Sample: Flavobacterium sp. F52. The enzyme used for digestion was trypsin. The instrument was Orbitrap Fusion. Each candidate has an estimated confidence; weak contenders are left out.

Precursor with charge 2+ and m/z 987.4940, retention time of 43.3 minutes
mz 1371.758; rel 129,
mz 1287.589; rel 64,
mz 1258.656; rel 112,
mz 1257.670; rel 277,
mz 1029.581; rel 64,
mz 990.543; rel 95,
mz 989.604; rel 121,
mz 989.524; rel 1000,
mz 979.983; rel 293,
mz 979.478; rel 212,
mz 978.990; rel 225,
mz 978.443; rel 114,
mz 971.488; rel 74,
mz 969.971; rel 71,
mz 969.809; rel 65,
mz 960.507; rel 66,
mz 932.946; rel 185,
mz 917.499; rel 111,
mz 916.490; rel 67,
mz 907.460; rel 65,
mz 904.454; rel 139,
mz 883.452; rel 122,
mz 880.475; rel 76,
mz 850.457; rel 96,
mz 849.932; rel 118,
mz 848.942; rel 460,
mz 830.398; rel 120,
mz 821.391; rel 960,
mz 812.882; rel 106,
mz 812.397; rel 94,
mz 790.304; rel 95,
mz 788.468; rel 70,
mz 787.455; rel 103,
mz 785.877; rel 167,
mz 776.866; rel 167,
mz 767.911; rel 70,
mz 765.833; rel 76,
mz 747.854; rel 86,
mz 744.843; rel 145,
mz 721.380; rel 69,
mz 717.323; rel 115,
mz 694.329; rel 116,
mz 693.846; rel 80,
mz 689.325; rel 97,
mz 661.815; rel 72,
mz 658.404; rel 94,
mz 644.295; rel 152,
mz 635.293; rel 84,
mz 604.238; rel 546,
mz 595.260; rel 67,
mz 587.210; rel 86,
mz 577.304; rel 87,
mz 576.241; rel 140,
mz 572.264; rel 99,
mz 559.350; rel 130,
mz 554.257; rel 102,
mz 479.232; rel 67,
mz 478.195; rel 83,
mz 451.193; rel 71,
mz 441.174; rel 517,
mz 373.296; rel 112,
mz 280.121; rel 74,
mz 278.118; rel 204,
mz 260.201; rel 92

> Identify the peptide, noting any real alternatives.
1. YNYYINNLEEVDALLK - confident, 99%

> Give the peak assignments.
260.20 y(2) | 278.12 b(2) | 441.17 b(3) | 554.26 NYYI internal | 559.35 y(5) | 576.24 a(4) | 587.21 b(4)-NH3 | 604.24 b(4) | 658.40 y(6) | 689.33 a(5) | 717.32 b(5) | 787.46 y(7) | 848.94 y(14)(2+) | 916.49 y(8) | 978.99 parent-NH3(2+) | 1029.58 y(9) | 1257.67 y(11)